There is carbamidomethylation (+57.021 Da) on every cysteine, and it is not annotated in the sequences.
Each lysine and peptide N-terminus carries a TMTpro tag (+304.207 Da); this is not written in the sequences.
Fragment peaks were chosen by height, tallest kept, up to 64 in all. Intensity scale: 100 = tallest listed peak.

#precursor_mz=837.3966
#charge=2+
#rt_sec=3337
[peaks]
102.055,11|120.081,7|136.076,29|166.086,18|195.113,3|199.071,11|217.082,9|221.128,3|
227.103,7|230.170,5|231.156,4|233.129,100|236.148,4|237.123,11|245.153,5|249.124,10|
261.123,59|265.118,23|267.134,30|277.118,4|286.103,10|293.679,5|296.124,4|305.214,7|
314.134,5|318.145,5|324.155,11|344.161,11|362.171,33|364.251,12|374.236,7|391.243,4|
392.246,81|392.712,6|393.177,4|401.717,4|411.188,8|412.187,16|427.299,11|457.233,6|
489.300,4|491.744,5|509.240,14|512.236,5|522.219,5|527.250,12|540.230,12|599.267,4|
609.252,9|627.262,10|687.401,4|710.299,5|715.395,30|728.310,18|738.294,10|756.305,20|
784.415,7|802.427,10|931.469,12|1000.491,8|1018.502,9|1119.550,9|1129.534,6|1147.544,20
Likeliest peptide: SPPESESEPYTF - very strong
Modifications: only the fixed ones | Elemental formula: C69[13C]7H109N13[15N]2O27 | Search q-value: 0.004 | Species: Homo sapiens | Termini: one end was not made by the enzyme | Residues whose order the peaks leave open: P3-E4, P9-Y10
Ions assigned: {"imm(E)": 102.055, "imm(F)": 120.081, "imm(Y)": 136.076, "y1": 166.086, "y2-H2O": 249.124, "y2": 267.134, "internal-PES-H2O": 296.124, "cleaved tag": 305.214, "internal-PES": 314.134, "internal-PPE": 324.155, "internal-PYT-H2O": 344.161, "internal-PYT": 362.171, "a1": 364.251, "b1": 392.246, "internal-PPES": 411.188, "y3-H2O": 412.187, "b2": 489.300, "y4-H2O": 509.240, "y4": 527.250, "internal-PPESE": 540.230, "internal-PPESES": 627.262, "a4": 687.401, "b4": 715.395, "b5-H2O": 784.415, "b5": 802.427, "b6": 931.469, "b7-H2O": 1000.491, "b7": 1018.502, "a8": 1119.550, "b8-H2O": 1129.534, "b8": 1147.544}

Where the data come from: The sample was sourced from Homo sapiens. Sample details: strain: PC3; fraction: 18. enzyme=trypsin. Instrument used: Q Exactive. Fragmentation used: HCD.